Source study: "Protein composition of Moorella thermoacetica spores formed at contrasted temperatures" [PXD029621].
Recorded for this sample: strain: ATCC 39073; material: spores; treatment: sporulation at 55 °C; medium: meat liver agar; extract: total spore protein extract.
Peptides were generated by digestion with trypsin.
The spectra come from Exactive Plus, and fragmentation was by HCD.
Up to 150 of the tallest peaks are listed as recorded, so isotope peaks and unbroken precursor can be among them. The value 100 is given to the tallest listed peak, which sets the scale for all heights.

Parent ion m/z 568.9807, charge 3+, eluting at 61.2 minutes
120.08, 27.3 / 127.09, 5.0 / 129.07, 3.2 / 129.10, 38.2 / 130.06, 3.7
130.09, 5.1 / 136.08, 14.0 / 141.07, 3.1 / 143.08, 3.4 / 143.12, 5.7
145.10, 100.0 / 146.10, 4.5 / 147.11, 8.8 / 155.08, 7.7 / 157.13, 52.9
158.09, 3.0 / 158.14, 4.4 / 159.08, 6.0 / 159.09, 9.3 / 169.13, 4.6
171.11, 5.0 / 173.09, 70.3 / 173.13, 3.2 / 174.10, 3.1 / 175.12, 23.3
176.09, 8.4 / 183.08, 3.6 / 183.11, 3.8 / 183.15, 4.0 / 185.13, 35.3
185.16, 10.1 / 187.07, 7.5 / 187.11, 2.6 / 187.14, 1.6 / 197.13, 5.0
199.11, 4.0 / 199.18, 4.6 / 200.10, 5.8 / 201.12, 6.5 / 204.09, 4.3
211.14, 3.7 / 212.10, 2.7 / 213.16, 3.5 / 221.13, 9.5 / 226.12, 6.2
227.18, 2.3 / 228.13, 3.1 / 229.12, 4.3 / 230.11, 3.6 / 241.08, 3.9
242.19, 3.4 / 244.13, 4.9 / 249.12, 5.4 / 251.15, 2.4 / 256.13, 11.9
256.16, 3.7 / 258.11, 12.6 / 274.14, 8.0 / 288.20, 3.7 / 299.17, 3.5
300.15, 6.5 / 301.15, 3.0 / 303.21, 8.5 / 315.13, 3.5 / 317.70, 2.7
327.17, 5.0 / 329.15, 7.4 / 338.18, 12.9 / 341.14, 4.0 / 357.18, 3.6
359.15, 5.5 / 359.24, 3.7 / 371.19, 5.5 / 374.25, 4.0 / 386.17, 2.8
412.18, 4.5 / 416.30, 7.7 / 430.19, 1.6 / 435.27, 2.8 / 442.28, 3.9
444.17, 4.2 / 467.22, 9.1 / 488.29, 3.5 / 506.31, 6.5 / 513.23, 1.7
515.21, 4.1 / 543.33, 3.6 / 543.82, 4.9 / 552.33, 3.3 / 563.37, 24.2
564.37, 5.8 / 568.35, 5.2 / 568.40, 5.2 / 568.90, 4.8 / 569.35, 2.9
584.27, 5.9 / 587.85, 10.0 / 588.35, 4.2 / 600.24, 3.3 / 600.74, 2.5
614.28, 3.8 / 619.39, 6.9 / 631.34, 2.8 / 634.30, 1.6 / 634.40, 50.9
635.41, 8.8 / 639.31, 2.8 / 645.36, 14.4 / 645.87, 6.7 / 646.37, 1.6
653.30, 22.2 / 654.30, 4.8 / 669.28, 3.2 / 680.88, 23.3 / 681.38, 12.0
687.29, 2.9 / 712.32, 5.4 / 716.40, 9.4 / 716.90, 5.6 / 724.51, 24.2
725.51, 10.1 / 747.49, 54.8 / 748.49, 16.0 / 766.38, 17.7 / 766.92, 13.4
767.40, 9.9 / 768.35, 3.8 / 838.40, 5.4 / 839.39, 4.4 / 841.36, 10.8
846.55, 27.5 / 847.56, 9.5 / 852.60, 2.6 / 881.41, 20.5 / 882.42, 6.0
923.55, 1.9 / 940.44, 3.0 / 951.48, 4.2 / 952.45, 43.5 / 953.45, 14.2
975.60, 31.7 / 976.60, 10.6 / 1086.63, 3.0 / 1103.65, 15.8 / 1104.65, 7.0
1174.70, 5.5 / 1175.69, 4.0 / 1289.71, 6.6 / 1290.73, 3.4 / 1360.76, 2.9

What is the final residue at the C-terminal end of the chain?
Lysine [K].

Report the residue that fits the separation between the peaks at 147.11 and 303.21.
With a residue mass of 156.10, arginine (R) matches the gap of 156.10.

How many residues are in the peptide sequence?
Residue count: 16.

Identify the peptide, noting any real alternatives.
{"TATAADAQEVIAFIRK": "99%"}

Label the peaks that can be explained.
a2 = 145.10, b2 = 173.09, y6 = 747.49, y5 = 634.40, y1-18 = 129.10, y8 = 975.60, y7 = 846.55, immonium F = 120.08, y4 = 563.37, y12^2 = 680.88, y6+i = 748.49, y9 = 1103.65, y11^2 = 645.36, y14^2 = 766.92, QE internal = 258.11, y12^2+i = 681.38, b3-18 = 256.13, b9-18 = 841.36, y8+i = 976.60, VI-28 internal = 185.16, y10^2 = 587.85, y7+i = 847.56, y13^2 = 716.40, y1 = 147.11, y5+i = 635.41, y2 = 303.21, b3 = 274.14, b2-18 = 155.08, y3 = 416.30, AD internal = 187.07, AQE internal = 329.15, y9+i = 1104.65, y11^2+i = 645.87, y11 = 1289.71, EV-28 internal = 201.12, ATA-18 internal = 226.12, AD-28 internal = 159.08, b7-18 = 584.27, AQ internal = 200.10, y4+i = 564.37, TAAD internal = 359.15, y10 = 1174.70, b8-18 = 712.32, y1-17 = 130.09, b4-18 = 327.17, ATA internal = 244.13, y9-17^2 = 543.82, a2+i = 146.10, EV internal = 229.12, DAQE internal = 444.17, y10^2+i = 588.35, y6^2 = 374.25, y9-18^2 = 543.33, QEV internal = 357.18, QE-28 internal = 230.11, VI internal = 213.16, DAQ internal = 315.13, AFIR internal = 488.29, AA internal = 143.08, y9^2 = 552.33, b2+i = 174.10, b10-18 = 940.44, y9-17 = 1086.63, y12 = 1360.76, ADAQ internal = 386.17, y5^2 = 317.70, b6-18 = 513.23, y11^2+2i = 646.37
Probable co-eluting peptide: ALADLWEYR (2+), giving y1 = 175.12, b2 = 185.13, b3 = 256.16, y2 = 338.18, b4 = 371.19, y3 = 467.22, y4 = 653.30, y5 = 766.38, y6 = 881.41, y7 = 952.45